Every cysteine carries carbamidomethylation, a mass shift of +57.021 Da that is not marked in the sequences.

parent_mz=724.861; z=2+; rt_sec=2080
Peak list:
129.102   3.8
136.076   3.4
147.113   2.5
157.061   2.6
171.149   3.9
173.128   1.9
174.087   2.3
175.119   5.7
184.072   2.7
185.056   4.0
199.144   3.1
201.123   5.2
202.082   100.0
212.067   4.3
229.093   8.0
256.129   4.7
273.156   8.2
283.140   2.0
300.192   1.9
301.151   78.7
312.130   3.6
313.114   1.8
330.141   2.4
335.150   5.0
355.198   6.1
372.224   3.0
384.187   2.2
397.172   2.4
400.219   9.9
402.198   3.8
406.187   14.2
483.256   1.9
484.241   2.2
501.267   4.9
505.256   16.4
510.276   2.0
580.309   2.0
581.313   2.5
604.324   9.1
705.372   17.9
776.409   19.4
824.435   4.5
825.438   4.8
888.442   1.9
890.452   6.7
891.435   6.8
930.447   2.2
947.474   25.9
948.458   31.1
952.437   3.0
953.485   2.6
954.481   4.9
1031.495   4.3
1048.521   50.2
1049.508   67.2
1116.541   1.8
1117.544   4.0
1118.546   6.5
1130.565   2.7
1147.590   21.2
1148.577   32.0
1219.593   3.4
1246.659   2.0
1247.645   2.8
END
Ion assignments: 171.149 = internal VV-CO | 173.128 = internal VT-CO | 174.087 = a2 | 175.119 = y1 | 184.072 = b2-H2O | 185.056 = b2-NH3 | 199.144 = internal VV | 201.123 = internal VT | 202.082 = b2 | 273.156 = a3 | 283.140 = b3-H2O | 300.192 = internal VVT | 301.151 = b3 | 335.150 = y2 | 372.224 = a4 | 400.219 = b4 | 406.187 = y3 | 483.256 = b5-H2O | 484.241 = b5-NH3 | 501.267 = b5 | 505.256 = y4 | 604.324 = y5 | 705.372 = y6 | 776.409 = y7 | 891.435 = y8 | 930.447 = y9-H2O | 948.458 = y9 | 1031.495 = y10-H2O | 1049.508 = y10 | 1130.565 = y11-H2O | 1148.577 = y11 | 1247.645 = y12
Top candidate: SNVVTGN(+0.98)ATVVACR
Assignment confidence: 98%
Modified residues: deamidation on N7
Theoretical neutral mass: 1447.7089 Da
Explained intensity: 70%
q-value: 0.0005
Protein match: Aldehyde oxidoreductase (SMUL_2101, A0AA86AMD8)
Taxon: Sulfurospirillum multivorans
Precursor neutral mass: 1447.707 Da
Order not shown by the fragments: S1-N2

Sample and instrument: Organisms in this study: Sulfurospirillum multivorans and Sulfurospirillum cavolei NBRC 109482. Sample conditions: material: cells; extract: crude extract, short SDS gel cleanup. Proteins were subjected to digestion with trypsin. Fragmentation was carried out by HCD, with Orbitrap Fusion as the instrument.